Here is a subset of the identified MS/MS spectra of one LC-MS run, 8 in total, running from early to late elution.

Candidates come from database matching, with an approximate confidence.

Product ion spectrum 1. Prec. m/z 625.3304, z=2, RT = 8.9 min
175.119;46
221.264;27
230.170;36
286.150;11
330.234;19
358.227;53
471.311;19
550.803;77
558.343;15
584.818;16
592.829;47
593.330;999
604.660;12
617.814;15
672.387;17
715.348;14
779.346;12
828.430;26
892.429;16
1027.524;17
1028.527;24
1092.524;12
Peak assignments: 175.119 [y1] | 779.346 [y7] | 892.429 [y8] | 358.227 [b1] | 471.311 [b2] | 558.343 [b3] | 672.387 [b5] | 286.150 [y2-NH3] | 715.348 [y7-CH4SO] | 828.430 [y8-CH4SO] | 330.234 [a1] | 593.330 [prec-CH4SO++] | 230.170 [intact tag]
Possible peptides:
1. (tmt)-QLSGGM(ox)QQR, 0.90

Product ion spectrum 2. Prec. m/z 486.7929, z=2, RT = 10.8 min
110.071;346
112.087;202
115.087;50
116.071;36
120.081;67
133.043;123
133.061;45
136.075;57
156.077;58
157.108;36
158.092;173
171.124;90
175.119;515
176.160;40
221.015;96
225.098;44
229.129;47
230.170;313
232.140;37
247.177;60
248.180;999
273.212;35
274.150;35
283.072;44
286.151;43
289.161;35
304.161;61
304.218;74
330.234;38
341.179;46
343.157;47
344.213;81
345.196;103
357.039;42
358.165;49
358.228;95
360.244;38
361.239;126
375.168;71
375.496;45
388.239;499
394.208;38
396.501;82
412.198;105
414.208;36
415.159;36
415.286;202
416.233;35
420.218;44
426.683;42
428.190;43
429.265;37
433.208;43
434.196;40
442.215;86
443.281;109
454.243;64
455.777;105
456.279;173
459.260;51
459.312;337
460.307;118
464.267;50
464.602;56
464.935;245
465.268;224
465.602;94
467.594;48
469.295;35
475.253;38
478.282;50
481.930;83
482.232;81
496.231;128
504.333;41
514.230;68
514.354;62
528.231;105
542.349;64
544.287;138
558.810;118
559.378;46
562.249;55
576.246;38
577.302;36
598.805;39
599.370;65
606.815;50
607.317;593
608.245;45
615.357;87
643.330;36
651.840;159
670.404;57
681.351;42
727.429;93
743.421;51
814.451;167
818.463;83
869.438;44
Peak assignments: 175.119 [y1] | 615.357 [y7] | 358.228 [b1] | 429.265 [b2] | 542.349 [b3] | 599.370 [b4] | 670.404 [b5] | 727.429 [b6] | 157.108 [y1-H2O] | 158.092 [y1-NH3] | 229.129 [y2-NH3] | 286.151 [y3-NH3] | 414.208 [y5-NH3] | 330.234 [a1] | 514.354 [a3] | 478.282 [prec-NH3++] | 112.087 [immonium R-NH3] | 230.170 [intact tag]
Possible peptides:
1. (tmt)-QALGAGAR, 0.90

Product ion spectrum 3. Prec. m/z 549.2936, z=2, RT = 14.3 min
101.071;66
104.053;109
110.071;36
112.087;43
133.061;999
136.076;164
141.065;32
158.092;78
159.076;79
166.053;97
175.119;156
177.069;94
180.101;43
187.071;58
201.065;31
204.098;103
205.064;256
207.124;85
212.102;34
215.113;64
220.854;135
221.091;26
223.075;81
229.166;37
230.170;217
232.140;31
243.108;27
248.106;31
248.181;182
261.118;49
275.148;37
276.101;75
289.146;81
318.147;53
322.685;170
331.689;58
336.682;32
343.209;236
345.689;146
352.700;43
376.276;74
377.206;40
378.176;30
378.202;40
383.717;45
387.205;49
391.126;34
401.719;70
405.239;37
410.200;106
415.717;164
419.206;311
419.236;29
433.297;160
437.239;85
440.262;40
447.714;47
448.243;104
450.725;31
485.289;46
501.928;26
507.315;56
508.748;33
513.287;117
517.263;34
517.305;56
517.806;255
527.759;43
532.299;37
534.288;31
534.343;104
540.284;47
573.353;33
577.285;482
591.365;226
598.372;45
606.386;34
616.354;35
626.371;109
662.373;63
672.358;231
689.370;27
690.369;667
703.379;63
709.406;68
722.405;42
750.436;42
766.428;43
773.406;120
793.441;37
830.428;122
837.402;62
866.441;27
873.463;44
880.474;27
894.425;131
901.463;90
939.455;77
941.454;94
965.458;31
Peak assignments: 175.119 [y1] | 232.140 [y2] | 616.354 [b4] | 703.379 [b5] | 866.441 [b6] | 158.092 [y1-NH3] | 215.113 [y2-NH3] | 378.176 [y3-NH3] | 540.284 [prec-H2O++] | 112.087 [immonium R-NH3] | 136.076 [immonium Y] | 230.170 [intact tag]
Possible peptides:
1. (tmt)-GESISYGR, 0.90

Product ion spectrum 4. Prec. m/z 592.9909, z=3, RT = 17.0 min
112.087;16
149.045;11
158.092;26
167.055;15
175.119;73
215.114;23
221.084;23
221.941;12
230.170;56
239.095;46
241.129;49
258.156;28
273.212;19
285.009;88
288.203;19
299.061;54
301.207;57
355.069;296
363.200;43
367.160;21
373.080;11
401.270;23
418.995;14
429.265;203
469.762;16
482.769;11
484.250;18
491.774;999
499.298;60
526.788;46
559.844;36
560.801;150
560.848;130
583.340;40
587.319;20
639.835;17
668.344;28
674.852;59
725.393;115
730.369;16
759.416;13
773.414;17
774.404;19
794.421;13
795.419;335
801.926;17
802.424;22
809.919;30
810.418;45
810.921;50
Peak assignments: 175.119 [y1] | 499.298 [y5] | 725.393 [y7] | 363.200 [y7++] | 491.774 [y9++] | 674.852 [y13++] | 301.207 [b1] | 429.265 [b2] | 583.340 [b4] | 795.419 [b6] | 526.788 [b8++] | 639.835 [b10++] | 668.344 [b11++] | 773.414 [b13++] | 801.926 [b14++] | 158.092 [y1-NH3] | 215.114 [y2-NH3] | 482.769 [y9-H2O++] | 730.369 [y14-NH3++] | 273.212 [a1] | 401.270 [a2] | 587.319 [prec-NH3+++] | 258.156 [int(TR)] | 367.160 [int(PGPD)] | 484.250 [int(TRPE)] | 112.087 [immonium R-NH3] | 230.170 [intact tag] | 802.424 [b14++ iso1]
Possible peptides:
1. (tmt)-AQPGPDTRPEGPLGR, 0.99

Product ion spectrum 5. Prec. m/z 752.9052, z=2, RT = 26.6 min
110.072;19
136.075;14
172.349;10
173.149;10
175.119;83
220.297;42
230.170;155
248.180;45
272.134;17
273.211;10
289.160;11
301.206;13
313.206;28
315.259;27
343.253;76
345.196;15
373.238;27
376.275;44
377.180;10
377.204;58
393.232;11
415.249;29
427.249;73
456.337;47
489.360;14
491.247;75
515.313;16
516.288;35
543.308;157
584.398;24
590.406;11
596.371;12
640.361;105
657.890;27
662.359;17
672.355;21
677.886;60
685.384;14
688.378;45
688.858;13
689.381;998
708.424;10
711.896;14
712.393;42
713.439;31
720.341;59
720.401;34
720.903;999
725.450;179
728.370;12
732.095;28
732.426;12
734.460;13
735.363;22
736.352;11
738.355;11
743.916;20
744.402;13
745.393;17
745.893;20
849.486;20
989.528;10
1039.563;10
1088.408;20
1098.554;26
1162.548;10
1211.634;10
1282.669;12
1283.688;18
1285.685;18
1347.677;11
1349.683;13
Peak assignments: 175.119 [y1] | 289.160 [y2] | 516.288 [y4] | 1162.548 [y9] | 343.253 [b1] | 456.337 [b2] | 584.398 [b3] | 713.439 [b4] | 272.134 [y2-NH3] | 728.370 [y6-CH4SO] | 1098.554 [y9-CH4SO] | 1039.563 [b7-CH4SO] | 315.259 [a1] | 720.903 [prec-CH4SO++] | 230.170 [intact tag]
Possible peptides:
1. (tmt)-LLQEM(ox)ENINR, 0.90

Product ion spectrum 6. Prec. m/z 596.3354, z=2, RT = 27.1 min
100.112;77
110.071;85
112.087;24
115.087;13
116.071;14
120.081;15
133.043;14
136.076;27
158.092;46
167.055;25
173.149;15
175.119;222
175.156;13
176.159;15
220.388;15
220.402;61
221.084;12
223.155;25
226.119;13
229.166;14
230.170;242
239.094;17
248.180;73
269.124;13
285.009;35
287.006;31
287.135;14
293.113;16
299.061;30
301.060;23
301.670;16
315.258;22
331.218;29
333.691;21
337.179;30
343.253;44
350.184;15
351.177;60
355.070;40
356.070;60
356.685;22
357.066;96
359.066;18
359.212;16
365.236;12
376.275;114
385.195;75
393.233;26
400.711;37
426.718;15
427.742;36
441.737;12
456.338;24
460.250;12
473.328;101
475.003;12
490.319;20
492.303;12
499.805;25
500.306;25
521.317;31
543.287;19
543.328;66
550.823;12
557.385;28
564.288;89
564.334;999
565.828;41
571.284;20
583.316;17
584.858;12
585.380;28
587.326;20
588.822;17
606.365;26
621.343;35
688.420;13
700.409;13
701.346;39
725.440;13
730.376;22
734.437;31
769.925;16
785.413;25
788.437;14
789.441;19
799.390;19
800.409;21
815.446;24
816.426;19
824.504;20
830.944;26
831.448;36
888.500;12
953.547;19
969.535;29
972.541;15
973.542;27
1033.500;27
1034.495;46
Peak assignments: 175.119 [y1] | 460.250 [y4] | 343.253 [b1] | 456.338 [b2] | 585.380 [b3] | 789.441 [b5] | 888.500 [b6] | 158.092 [y1-NH3] | 287.135 [y2-NH3] | 543.287 [y5-CH4SO] | 785.413 [y7-CH4SO] | 725.440 [b5-CH4SO] | 824.504 [b6-CH4SO] | 953.547 [b7-CH4SO] | 315.258 [a1] | 557.385 [a3] | 564.334 [prec-CH4SO++] | 587.326 [prec-H2O++] | 112.087 [immonium R-NH3] | 230.170 [intact tag]
Possible peptides:
1. (tmt)-LLEM(ox)GVER, 0.90

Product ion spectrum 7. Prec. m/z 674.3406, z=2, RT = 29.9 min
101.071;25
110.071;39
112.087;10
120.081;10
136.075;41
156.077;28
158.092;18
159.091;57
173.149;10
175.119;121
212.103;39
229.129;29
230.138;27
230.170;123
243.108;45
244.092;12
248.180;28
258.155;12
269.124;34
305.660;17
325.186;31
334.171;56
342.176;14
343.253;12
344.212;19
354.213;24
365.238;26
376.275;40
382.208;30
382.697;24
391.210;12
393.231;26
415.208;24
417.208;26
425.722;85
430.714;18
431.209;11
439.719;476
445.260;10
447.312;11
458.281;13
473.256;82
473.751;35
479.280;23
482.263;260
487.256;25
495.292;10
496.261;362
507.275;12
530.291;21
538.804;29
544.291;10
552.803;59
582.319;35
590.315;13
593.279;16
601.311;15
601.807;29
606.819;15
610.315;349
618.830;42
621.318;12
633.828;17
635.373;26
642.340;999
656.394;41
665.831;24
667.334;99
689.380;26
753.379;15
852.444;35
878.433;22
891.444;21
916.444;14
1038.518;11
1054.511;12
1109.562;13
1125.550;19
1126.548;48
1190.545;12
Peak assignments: 175.119 [y1] | 393.231 [b1] | 507.275 [b2] | 753.379 [b4] | 916.444 [b5] | 158.092 [y1-NH3] | 229.129 [y2-NH3] | 415.208 [y3-NH3] | 891.444 [y7-CH4SO] | 590.315 [b3-CH4SO] | 689.380 [b4-CH4SO] | 852.444 [b5-CH4SO] | 1038.518 [b6-CH4SO] | 1109.562 [b7-CH4SO] | 365.238 [a1] | 479.280 [a2] | 642.340 [prec-CH4SO++] | 665.831 [prec-NH3++] | 112.087 [immonium R-NH3] | 136.075 [immonium Y] | 159.091 [immonium W] | 230.170 [intact tag]
Possible peptides:
1. (tmt)-YNM(ox)VYWAR, 0.90

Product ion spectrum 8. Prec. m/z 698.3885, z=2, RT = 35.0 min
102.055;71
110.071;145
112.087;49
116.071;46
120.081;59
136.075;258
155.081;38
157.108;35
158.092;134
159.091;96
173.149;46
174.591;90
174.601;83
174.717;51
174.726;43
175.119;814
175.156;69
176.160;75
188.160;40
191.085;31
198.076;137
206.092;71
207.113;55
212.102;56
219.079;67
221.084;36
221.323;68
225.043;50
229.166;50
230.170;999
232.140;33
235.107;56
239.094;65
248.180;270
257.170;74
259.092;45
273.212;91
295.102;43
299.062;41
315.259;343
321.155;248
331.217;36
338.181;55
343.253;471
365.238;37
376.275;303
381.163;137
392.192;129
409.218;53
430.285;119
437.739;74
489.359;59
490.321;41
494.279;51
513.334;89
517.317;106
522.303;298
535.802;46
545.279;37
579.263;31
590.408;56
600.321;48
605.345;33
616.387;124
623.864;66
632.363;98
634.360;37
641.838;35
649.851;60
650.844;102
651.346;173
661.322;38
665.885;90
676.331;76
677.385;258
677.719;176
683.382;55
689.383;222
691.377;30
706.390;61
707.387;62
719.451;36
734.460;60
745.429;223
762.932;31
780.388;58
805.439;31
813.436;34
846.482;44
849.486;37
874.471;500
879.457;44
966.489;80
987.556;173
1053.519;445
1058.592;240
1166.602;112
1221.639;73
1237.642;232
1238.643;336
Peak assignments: 175.119 [y1] | 338.181 [y2] | 409.218 [y3] | 522.303 [y4] | 651.346 [y5] | 780.388 [y6] | 879.457 [y7] | 966.489 [y8] | 1053.519 [y9] | 343.253 [b1] | 430.285 [b2] | 517.317 [b3] | 616.387 [b4] | 745.429 [b5] | 874.471 [b6] | 987.556 [b7] | 1058.592 [b8] | 157.108 [y1-H2O] | 158.092 [y1-NH3] | 321.155 [y2-NH3] | 392.192 [y3-NH3] | 315.259 [a1] | 846.482 [a6] | 689.383 [prec-H2O++] | 207.113 [int(AY-CO)] | 235.107 [int(AY)] | 259.092 [int(EE)] | 102.055 [immonium E] | 112.087 [immonium R-NH3] | 136.075 [immonium Y] | 230.170 [intact tag]
Possible peptides:
1. (tmt)-ISSVEEIAYR, 0.99

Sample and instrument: Sample source (organism): Oceanidesulfovibrio marinus. Conditions of this sample: run type: fraction series; strain: CS1; material: cells. Digestion was done with trypsin. Tandem mass spectra were obtained on Q Exactive Plus by means of HCD fragmentation.